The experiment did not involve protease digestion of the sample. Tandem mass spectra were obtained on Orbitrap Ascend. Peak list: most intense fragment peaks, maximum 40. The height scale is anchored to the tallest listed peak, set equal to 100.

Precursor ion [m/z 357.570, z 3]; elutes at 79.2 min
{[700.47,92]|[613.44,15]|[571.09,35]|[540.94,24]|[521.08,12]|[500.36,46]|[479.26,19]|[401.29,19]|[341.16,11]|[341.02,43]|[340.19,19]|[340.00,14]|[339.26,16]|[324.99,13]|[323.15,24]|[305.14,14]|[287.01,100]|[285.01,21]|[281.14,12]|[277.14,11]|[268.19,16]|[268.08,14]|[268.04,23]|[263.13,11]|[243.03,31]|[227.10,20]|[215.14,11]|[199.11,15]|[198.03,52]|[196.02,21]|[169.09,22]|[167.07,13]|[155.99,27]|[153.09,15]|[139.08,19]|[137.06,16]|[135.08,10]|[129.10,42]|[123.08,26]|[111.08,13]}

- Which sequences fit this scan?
  LEKSLVRLL [probable, 90%]; else LAVSSLLRVL [outside chance, 10%]
The fragments do not clearly separate these candidates.

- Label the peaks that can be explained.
  401.29 = y3 | 500.36 = y4 | 613.44 = y5 | 700.47 = y6 | 215.14 = a2

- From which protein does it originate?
  Ribonuclease pancreatic (RNASE1, P07998), residues 3 to 11.

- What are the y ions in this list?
  y3, y4, y5 and y6.